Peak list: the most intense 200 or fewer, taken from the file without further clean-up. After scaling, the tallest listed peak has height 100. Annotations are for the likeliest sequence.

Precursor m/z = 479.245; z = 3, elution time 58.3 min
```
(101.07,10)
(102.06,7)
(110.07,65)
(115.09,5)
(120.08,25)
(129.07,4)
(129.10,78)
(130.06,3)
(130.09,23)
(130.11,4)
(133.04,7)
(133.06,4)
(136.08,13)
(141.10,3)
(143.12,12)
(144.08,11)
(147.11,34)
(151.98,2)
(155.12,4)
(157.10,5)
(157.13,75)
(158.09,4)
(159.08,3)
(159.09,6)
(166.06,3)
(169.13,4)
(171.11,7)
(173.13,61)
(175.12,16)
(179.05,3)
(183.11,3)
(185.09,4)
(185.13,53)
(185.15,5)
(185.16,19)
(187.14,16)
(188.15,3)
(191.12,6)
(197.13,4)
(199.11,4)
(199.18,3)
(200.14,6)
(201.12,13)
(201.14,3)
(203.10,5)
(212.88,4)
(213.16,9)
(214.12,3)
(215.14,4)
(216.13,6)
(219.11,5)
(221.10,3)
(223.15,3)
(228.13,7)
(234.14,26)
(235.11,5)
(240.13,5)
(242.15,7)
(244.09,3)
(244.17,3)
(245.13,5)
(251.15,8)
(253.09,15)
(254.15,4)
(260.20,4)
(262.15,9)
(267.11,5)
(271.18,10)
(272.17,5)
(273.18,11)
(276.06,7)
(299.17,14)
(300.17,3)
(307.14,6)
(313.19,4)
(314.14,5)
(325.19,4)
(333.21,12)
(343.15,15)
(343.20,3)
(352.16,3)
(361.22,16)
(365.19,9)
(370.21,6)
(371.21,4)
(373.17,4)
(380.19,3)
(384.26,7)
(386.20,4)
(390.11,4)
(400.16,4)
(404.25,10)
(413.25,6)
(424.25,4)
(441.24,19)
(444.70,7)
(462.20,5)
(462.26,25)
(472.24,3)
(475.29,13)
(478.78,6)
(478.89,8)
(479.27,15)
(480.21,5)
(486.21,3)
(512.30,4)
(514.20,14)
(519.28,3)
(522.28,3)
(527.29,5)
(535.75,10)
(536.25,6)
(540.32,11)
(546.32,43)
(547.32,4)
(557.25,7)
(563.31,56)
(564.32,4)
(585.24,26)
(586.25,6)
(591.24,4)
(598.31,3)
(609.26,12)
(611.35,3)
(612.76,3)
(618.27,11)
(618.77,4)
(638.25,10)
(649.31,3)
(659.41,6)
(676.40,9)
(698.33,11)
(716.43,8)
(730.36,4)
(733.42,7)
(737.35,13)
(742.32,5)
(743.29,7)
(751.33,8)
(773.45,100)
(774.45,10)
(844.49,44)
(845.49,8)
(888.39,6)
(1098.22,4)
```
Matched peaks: 175.12 y1+, 262.15 y2+, 361.22 y3+, 462.26 y4+, 563.31 y5+, 676.40 y6+, 733.42 y7+, 213.16 b2+, 158.09 y1-NH3+, 245.13 y2-NH3+, 585.24 b5-NH3+, 742.32 b7-H2O+, 185.16 a2+, 133.04 imm. C(cam), 564.32 y5+ iso1
Best candidate: IVC[Carbamidomethyl]DNTGITTVSR
Estimated confidence: 99%
Next best: nothing close
PTMs: carbamidomethylation on C3; Matched intensity: 14%; Backbone bonds with an ion: 8 of 12; From protein: Eosinophil peroxidase (Epx, P49290); Species: Mus musculus; Measured neutral mass: 1434.713 Da
Likely interfering peptide: HDFNALKEDMSK/3 at m/z 478.89, with 147.11 y1+, 234.14 y2+, 253.09 b2+, 365.19 y3+, 400.16 b3+, 480.21 y4+, 609.26 y5+, 698.33 b6+, 737.35 y6+

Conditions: Organism of origin: Mus musculus. Sample conditions: genotype: wild type; material: spleen; extract: integral membrane fraction (carbonate-extracted); time: adult. The digesting enzyme was trypsin.